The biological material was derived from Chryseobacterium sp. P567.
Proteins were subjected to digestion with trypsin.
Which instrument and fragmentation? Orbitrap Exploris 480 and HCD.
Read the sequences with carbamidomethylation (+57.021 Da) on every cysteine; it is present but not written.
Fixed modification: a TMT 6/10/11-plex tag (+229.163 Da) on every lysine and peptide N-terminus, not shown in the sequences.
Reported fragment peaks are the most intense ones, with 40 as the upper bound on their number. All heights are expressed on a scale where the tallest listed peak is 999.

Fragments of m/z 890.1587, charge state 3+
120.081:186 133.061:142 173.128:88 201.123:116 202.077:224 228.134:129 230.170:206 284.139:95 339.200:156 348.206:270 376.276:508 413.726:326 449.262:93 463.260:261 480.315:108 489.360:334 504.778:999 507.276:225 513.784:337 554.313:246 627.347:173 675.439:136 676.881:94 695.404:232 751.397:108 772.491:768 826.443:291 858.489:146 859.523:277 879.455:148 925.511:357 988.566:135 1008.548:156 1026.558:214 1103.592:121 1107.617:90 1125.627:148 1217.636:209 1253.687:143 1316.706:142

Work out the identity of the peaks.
[(376.276, "y1 +K"), (489.360, "y2 +L"), (675.439, "y3 +W"), (772.491, "y4 +P"), (859.523, "y5 +S"), (988.566, "y6 +E"), (1103.592, "y7 +D"), (1217.636, "y8 +N"), (1316.706, "y9 +V"), (480.315, "b2 +HI"), (695.404, "b4 +SQ"), (348.206, "b4²⁺"), (826.443, "b5 +M"), (413.726, "b5²⁺"), (925.511, "b6 +V"), (463.260, "b6²⁺"), (1026.558, "b7 +T"), (513.784, "b7²⁺"), (1125.627, "b8 +V"), (1253.687, "b9 +Q"), (627.347, "b9²⁺"), (676.881, "b10²⁺ +V"), (339.200, "b4-H2O²⁺"), (1008.548, "b7-H2O"), (504.778, "b7-H2O²⁺"), (1107.617, "b8-H2O"), (554.313, "b8-H2O²⁺"), (173.128, "int. IS-CO"), (201.123, "int. IS"), (228.134, "int. VQ"), (284.139, "int. PW"), (230.170, "cleaved tag")]

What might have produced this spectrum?
#1 HISQMVTVQVVNDESPWLK | 99%

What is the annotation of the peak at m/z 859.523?
At m/z 859.523: y5, corresponding to the last 5 residues (SPWLK), charge 1+.

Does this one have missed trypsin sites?
Zero.

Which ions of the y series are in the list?
y1, y2, y3, y4, y5, y6, y7, y8 and y9.

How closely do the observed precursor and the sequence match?
The theoretical value, m/z 890.1559, yields a relative error of +3.1 ppm.